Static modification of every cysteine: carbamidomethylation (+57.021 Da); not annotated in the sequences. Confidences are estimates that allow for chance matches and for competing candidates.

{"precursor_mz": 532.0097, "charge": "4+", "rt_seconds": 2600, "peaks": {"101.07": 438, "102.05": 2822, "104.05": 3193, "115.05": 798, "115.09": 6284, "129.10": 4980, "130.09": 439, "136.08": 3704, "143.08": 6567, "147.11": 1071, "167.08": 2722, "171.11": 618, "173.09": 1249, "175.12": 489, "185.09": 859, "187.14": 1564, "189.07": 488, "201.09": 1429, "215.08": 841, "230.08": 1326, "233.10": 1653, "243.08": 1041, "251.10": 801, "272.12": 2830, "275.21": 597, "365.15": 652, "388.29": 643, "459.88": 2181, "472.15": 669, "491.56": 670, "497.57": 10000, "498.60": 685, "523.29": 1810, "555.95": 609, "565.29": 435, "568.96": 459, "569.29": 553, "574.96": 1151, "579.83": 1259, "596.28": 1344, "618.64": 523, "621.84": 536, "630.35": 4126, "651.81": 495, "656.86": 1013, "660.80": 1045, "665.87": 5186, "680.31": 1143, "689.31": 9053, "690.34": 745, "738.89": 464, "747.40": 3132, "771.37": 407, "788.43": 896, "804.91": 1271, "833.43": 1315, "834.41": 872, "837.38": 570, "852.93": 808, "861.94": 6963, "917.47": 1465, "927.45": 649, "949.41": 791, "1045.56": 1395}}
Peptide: AAEMGGDYATIKEGNNDLKK, 0.99
Modifications: none
Explained intensity: 72%
Precursor neutral mass: 2124.010 Da
Labelled peaks: 102.05 [Imm-E], 104.05 [Imm-M], 115.05 [internal GG], 115.09 [a2], 129.10 [y1-18], 130.09 [y1-17], 136.08 [Imm-Y], 143.08 [b2], 147.11 [y1], 173.09 [internal AT], 189.07 [internal MG], 201.09 [internal AE], 230.08 [internal ND], 272.12 [b3], 275.21 [y2], 388.29 [y3], 498.60 [y13(3+)], 523.29 [y9(2+)], 555.95 [y15(3+)], 574.96 [y16(3+)], 579.83 [y10(2+)], 618.64 [y17(3+)], 621.84 [y11-17(2+)], 630.35 [y11(2+)], 656.86 [y12-18(2+)], 660.80 [b13-17(2+)], 665.87 [y12(2+)], 689.31 [b14-17(2+)], 738.89 [y13-17(2+)], 747.40 [y13(2+)], 788.43 [y7], 804.91 [y14(2+)], 833.43 [y15(2+)], 852.93 [y16-18(2+)], 861.94 [y16(2+)], 917.47 [y8], 927.45 [y17(2+)], 1045.56 [y9]

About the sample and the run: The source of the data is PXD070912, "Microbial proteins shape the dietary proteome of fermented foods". The sample: material: tempeh; extract: SDS lysate, S-Trap tryptic peptides. The proteins were cleaved with trypsin. Setup: Orbitrap Exploris 480, HCD.